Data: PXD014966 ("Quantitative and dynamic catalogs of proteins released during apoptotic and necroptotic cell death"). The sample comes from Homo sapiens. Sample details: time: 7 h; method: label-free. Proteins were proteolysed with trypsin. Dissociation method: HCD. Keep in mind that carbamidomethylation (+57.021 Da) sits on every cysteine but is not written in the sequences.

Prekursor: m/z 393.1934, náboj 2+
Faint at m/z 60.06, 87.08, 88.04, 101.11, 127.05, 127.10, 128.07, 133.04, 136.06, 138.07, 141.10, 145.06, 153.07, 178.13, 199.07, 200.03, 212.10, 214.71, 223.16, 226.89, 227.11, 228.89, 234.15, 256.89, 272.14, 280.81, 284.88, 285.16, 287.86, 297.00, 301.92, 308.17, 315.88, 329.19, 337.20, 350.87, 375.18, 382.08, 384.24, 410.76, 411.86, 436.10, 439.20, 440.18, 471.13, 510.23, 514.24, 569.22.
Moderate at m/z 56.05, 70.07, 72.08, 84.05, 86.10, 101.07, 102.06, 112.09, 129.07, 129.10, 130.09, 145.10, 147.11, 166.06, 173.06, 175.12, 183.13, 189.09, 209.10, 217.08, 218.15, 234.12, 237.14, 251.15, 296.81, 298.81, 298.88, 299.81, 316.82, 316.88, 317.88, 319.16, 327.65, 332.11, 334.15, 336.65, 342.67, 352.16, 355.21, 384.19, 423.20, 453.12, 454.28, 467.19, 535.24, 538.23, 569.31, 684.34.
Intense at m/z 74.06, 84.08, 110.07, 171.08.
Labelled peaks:
147.11 → y(1)
218.15 → y(2)
355.21 → y(3)
454.28 → y(4)
569.31 → y(5)
285.16 → y(5) 2+
684.34 → y(6)
342.67 → y(6) 2+
217.08 → b(2)
332.11 → b(3)
129.10 → y(1)-H2O
130.09 → y(1)-NH3
199.07 → b(2)-H2O
74.06 → a(1)
189.09 → a(2)
384.19 → prec-H2O 2+
308.17 → VHA internal
352.16 → DVH internal
423.20 → DVHA internal
467.19 → DDVH internal
72.08 → V immonium
84.08 → K-NH3 immonium
88.04 → D immonium
101.11 → K immonium
110.07 → H immonium
First choice: TDDVHAK
Estimated probability: 99%
Mods: none
Calculated mass: 784.3715 Da
Mass error: +0.9 ppm
Intensity explained: 50%
Cleavages seen: 6 of 6
From protein: ATP-dependent RNA helicase DDX1 (DDX1, Q92499)
Location: 466-472
Taxon: Homo sapiens